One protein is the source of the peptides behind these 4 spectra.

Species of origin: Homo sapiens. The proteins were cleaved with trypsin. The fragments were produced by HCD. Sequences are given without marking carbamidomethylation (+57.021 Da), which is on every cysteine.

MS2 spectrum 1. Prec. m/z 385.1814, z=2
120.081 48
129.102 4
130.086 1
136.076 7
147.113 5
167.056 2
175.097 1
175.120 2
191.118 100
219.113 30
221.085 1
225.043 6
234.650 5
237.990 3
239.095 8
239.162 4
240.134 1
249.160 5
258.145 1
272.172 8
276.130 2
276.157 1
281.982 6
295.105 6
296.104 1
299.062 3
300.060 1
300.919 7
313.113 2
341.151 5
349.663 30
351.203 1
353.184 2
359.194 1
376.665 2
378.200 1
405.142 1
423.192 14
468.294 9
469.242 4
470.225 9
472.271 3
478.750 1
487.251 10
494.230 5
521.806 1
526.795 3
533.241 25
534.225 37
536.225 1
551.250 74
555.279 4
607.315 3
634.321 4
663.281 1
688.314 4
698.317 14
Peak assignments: imm. F at 120.081; y1-H2O at 129.102; y1-NH3 at 130.086; y1 at 147.113; a2 at 191.118; b2 at 219.113; y2-H2O at 258.145; y4++ at 276.130; y2 at 276.157; y5-NH3++ at 341.151; y5++ at 349.663; prec-CH4SO++ at 353.184; y3-CH4SO at 359.194; prec-NH3++ at 376.665; QM(ox)E internal at 405.142; y3 at 423.192; y4-CH4SO at 487.251; y4-H2O at 533.241; y4-NH3 at 534.225; y4 at 551.250; y5-CH4SO at 634.321; y5 at 698.317
Top hit: AFQM(ox)EK - 99%

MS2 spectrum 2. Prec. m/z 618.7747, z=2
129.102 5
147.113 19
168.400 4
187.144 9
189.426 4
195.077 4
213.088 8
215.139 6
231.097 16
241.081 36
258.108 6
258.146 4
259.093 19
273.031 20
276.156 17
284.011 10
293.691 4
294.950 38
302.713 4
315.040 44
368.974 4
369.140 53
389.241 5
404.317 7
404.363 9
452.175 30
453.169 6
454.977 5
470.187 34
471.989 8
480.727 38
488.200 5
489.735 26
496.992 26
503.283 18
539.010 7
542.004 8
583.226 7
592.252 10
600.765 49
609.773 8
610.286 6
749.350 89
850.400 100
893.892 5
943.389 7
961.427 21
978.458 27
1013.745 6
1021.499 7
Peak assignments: y1-H2O at 129.102; y1 at 147.113; a2 at 231.097; b2-H2O at 241.081; Q(deam)Q internal at 258.108; y2-H2O at 258.146; b2 at 259.093; y2 at 276.156; b3-H2O at 369.140; y3 at 389.241; b4-H2O at 470.187; y8-H2O++ at 480.727; b4 at 488.200; y8++ at 489.735; y4 at 503.283; prec-H2O++ at 609.773; y6 at 749.350; y7 at 850.400; b8-H2O at 943.389; y8-NH3 at 961.427; y8 at 978.458
Top hit: EQ(deam)QTMDNLEK - 99%

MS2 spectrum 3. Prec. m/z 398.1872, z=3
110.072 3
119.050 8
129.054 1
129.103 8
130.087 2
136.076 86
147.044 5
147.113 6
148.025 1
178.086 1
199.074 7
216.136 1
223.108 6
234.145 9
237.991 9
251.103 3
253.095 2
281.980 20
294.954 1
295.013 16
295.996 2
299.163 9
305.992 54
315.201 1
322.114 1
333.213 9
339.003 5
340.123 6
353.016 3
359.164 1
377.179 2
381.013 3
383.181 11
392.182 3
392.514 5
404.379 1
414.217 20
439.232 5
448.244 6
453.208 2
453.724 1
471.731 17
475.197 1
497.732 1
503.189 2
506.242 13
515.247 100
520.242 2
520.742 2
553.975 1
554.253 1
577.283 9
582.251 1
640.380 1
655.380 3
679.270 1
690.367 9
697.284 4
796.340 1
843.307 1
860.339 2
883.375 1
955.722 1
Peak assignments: imm. H at 110.072; y1-H2O at 129.103; y1-NH3 at 130.087; imm. Y at 136.076; y1 at 147.113; y2-H2O at 216.136; a2 at 223.108; y2 at 234.145; b2 at 251.103; DH internal at 253.095; y3-H2O at 315.201; SDH-H2O internal at 322.114; y3 at 333.213; SDH internal at 340.123; prec-H2O+++ at 392.182; prec-NH3+++ at 392.514; y7++ at 414.217; y4 at 448.244; SDHL internal at 453.208; y8++ at 471.731; a4 at 475.197; b4 at 503.189; y9-H2O++ at 506.242; y9++ at 515.247; y5 at 577.283; y6 at 690.367; b7 at 860.339
Top hit: YSDHLEN(deam)VSK - 99%

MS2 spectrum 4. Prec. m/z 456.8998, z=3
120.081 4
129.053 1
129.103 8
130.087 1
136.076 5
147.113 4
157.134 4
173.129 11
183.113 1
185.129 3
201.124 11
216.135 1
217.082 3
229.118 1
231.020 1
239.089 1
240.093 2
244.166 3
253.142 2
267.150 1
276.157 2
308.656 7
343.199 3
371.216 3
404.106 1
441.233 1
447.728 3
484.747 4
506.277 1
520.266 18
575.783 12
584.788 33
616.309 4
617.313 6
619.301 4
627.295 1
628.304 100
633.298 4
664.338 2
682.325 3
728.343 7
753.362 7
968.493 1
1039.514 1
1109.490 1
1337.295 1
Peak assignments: imm. F at 120.081; y1-H2O at 129.103; y1-NH3 at 130.087; y1 at 147.113; a2 at 173.129; b2-H2O at 183.113; b2 at 201.124; SK internal at 216.135; SE internal at 217.082; y2 at 276.157; y7++ at 441.233; y8++ at 484.747; y9++ at 520.266; y10-H2O++ at 575.783; y10++ at 584.788; y11-H2O++ at 619.301; y11++ at 628.304; y5 at 682.325; y6 at 753.362; y8 at 968.493; y9 at 1039.514
Top hit: ISEASKAFQMEK - 99%

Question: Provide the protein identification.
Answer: Tripartite motif-containing protein 55 (TRIM55, Q9BYV6).

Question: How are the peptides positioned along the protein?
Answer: EQQTMDNLEK (13-22), YSDHLENVSK (251-260), ISEASKAFQMEK (288-299), AFQMEK (294-299).

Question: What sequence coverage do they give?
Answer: Coverage 6% (32/548 residues).